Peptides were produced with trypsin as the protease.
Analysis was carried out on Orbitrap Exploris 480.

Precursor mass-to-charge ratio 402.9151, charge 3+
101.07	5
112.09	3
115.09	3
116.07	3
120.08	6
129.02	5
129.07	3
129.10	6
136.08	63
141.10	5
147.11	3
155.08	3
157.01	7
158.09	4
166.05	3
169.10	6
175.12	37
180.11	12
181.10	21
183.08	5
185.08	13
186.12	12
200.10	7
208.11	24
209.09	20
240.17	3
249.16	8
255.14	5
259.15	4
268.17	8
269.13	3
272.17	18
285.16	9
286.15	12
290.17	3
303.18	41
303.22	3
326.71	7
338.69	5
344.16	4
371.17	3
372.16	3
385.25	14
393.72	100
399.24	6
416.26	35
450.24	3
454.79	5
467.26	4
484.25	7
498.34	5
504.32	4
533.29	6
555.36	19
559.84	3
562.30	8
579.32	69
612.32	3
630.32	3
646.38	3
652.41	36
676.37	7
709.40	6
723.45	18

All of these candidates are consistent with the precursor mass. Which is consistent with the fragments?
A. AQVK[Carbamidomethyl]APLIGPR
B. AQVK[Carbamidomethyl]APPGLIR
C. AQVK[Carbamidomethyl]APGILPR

Candidate C. The counts of b and y ions that match are 9 for A, 8 for B and 12 for C.

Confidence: fairly confident
Assignments:
mz,ion
175.12,y1
272.17,y2
385.25,y3
498.34,y4
555.36,y5
652.41,y6
326.71,y6^2
723.45,y7
454.79,y8^2
504.32,y9^2
200.10,b2
709.40,b7
158.09,y1-NH3
255.14,y2-NH3
559.84,y10-NH3^2
183.08,b2-NH3
467.26,b4-NH3
268.17,internal PGI
101.07,immonium Q
112.09,immonium R-NH3